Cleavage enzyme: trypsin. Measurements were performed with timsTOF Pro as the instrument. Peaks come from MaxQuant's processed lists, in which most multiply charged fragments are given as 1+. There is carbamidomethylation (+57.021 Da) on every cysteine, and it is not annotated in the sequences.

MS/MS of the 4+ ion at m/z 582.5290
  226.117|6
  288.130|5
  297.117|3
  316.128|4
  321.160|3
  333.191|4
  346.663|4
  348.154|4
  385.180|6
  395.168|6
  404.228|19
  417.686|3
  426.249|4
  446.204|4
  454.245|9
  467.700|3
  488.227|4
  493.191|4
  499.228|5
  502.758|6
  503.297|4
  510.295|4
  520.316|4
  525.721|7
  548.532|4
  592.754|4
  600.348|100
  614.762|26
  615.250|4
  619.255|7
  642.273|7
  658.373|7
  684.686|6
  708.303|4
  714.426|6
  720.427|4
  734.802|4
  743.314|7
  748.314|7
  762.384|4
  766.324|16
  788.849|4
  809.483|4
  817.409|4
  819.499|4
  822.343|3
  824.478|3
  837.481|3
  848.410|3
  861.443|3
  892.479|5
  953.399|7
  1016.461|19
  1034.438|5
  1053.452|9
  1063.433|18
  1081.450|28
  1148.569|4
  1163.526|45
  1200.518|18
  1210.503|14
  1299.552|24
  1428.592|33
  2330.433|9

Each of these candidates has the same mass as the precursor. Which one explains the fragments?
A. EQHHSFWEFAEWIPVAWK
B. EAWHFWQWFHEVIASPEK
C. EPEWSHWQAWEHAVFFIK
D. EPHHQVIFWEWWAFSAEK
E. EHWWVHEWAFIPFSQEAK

The answer is A. b and y ions that find a matching peak: 11 for A, 0 for B, 1 for C, 0 for D and 0 for E.

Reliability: almost certain
What each peak is:
600.348  y5
1428.592  b11
1081.450  b8
614.762  b9^2+
1299.552  b10
404.228  y3
1063.433  b8-H2O
766.324  b6
1210.503  b9-H2O
454.245  internal-PVAW
1053.452  a8
619.255  b5
748.314  b6-H2O
395.168  b3
316.128  internal-WE
348.154  internal-EFA
333.191  y2
503.297  y4
467.700  b7-H2O^2+